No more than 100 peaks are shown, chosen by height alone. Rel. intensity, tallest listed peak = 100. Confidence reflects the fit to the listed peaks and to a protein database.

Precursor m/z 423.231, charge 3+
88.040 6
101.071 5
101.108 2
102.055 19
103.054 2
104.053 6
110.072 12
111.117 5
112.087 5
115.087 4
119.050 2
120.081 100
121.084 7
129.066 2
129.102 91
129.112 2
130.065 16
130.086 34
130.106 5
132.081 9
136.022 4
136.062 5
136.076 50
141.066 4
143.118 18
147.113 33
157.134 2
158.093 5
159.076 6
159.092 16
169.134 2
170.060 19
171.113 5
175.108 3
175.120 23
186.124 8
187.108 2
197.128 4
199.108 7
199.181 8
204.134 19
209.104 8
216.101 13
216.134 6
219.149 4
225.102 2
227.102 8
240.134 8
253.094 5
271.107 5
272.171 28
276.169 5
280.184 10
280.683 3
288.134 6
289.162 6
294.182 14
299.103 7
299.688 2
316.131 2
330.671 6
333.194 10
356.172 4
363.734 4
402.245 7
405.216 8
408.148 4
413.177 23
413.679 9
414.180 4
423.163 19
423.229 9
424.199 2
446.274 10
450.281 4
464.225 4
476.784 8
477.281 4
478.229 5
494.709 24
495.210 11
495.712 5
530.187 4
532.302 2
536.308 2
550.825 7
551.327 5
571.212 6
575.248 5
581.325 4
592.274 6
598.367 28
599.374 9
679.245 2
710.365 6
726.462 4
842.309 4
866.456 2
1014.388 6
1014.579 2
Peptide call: WEPEKPVLGGR
Confidence: 90%
Modifications: none
Share of listed intensity explained: 19%
Cleavages seen: 7 of 10
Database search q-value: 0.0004
Protein match: LPS-assembly protein LptD (lptD, A0A0H3CA88)
Position in protein: 431-441
Peak labels: 101.108 (immonium K) | 102.055 (immonium E) | 112.087 (immonium R-NH3) | 129.112 (immonium R) | 158.093 (y1-NH3) | 159.092 (immonium W) | 175.120 (y1) | 288.134 (a2) | 289.162 (y3) | 299.688 (y6^2+) | 316.131 (b2) | 363.734 (y7^2+) | 402.245 (y4) | 413.177 (b3) | 414.180 (b3 M+1) | 423.229 (prec^3+) | 476.784 (y9^2+) | 477.281 (y9^2+ M+1) | 532.302 (y10-H2O^2+) | 598.367 (y6) | 599.374 (y6 M+1) | 726.462 (y7)

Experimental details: Species of origin: Caulobacter vibrioides NA1000. Sample details: strain: NA1000; material: cells; genotype: wild type; time: exponential phase; medium: PYE; extract: SCX fraction, IMAC phosphopeptide enrichment. Proteins were digested with trypsin. Fragment spectra were generated by HCD and measured on Q Exactive.